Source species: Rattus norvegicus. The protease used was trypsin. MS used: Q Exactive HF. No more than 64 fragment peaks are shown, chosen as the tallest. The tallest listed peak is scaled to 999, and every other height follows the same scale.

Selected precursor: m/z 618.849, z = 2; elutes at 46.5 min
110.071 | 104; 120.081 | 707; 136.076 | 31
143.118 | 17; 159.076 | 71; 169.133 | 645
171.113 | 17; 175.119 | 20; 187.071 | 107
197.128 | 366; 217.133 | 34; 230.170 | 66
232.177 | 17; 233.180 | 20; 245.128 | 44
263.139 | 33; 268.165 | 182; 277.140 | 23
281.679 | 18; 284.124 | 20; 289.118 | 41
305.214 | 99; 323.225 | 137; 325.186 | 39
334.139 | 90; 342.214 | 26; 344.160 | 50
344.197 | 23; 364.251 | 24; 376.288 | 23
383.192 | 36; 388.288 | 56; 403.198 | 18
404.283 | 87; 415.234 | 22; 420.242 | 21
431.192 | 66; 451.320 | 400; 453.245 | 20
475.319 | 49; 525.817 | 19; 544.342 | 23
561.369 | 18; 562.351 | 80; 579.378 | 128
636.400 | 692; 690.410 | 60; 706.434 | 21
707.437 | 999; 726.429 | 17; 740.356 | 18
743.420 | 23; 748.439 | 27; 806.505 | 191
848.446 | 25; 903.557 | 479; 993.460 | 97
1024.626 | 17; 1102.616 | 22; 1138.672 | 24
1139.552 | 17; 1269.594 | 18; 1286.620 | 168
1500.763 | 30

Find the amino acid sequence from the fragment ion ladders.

A precursor at m/z 618.849 with charge 2+ means a neutral mass of 1235.683 Da.

Stepping through the y ions from the C-terminus, beginning from water plus a proton (19.018):
y1 451.320: +432.302 = K(+304.21)
y2 579.378: +128.058 = Q
y3 636.400: +57.022 = G
y4 707.437: +71.037 = A
y5 806.505: +99.068 = V
y6 903.557: +97.052 = P
Between the last y ion and the whole peptide (MH+): 333.13 = a gap that may be F + W, or M(+15.99) + W (this step gives no order)

b ladder from the N-terminus, baseline proton = 1.007:
b ion 187.071: +186.064 = a gap that may be W, or A + D, or E + G (this step gives no order)
b ion 334.139: +147.068 = F
b ion 431.192: +97.053 = P

Combined: [186.064]FPVAGQK(+304.21). These steps give only the mass of each gap.

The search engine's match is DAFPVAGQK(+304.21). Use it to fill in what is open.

186.064: DA, 186.064 by calculation
Its calculated mass is 1235.683 Da, and the precursor gives 1235.683.

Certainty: confident
Ions assigned: 120.081 (imm. F); 143.118 (internal VA-CO); 159.076 (a(2)); 169.133 (internal PV-CO); 171.113 (internal VA); 187.071 (b(2)); 197.128 (internal PV); 217.133 (internal FP-CO); 245.128 (internal FP); 268.165 (internal PVA); 305.214 (cleaved tag); 325.186 (internal PVAG); 334.139 (b(3)); 344.197 (internal FPV); 403.198 (a(4)); 415.234 (internal AFPV); 431.192 (b(4)); 451.320 (y(1)); 453.245 (internal PVAGQ); 525.817 (y(7)++); 561.369 (y(2)-H2O); 562.351 (y(2)-NH3); 579.378 (y(2)); 636.400 (y(3)); 690.410 (y(4)-NH3); 707.437 (y(4)); 806.505 (y(5)); 903.557 (y(6))